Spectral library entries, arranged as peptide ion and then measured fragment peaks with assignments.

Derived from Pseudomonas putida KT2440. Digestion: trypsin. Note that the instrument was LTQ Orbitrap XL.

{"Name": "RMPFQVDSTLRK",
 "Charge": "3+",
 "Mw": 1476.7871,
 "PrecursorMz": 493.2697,
 "mzs": [120.081, 129.066, 129.102, 233.164, 252.641, 266.638, 288.149, 301.185, 302.693, 330.669, 476.284, 489.302, 504.277, 517.343, 532.269, 549.294, 591.313, 604.378, 660.325, 719.401, 721.386, 818.471],
 "intensities": [150, 71, 82, 40, 483, 75, 745, 130, 162, 204, 68, 88, 82, 84, 999, 301, 135, 635, 809, 971, 34, 548],
 "ann": ["imm. F", "", "y1-18", "", "", "b4^2", "b2", "", "y5^2", "b5^2", "", "", "a4", "y4", "b4", "", "", "y5", "b5", "y6", "", "y7"]}
Certainty: 99%

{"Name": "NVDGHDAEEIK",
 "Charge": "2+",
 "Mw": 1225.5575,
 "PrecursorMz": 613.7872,
 "mzs": [86.097, 129.103, 130.087, 147.113, 186.124, 214.119, 248.070, 260.197, 305.091, 310.175, 367.198, 440.159, 507.233, 561.758, 605.280, 704.347, 898.422, 967.380, 1013.452],
 "intensities": [124, 385, 139, 506, 999, 265, 100, 285, 389, 78, 481, 243, 235, 257, 35, 33, 39, 201, 433],
 "ann": ["imm. L/I", "y1-18", "y1-17", "y1", "a2", "b2", "", "y2", "", "", "", "", "y9^2", "", "precursor-17^2", "y6", "y8", "b9", "y9"]}
Certainty: 99%

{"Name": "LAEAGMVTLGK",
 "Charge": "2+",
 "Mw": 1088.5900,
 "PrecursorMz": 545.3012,
 "mzs": [86.097, 102.055, 104.053, 157.133, 173.092, 185.128, 201.087, 204.134, 295.139, 314.170, 317.216, 418.264, 517.333, 609.328, 648.369, 705.395, 776.429, 887.467, 905.472, 976.511],
 "intensities": [999, 55, 52, 740, 52, 675, 146, 129, 78, 155, 74, 237, 145, 36, 15, 319, 300, 32, 330, 146],
 "ann": ["imm. L/I", "imm. E", "imm. M", "a2", "internal AE-28", "b2", "internal AE", "y2", "", "b3", "y3", "y4", "y5", "", "y6", "y7", "y8", "y9-18", "y9", "y10"]}
Certainty: 99%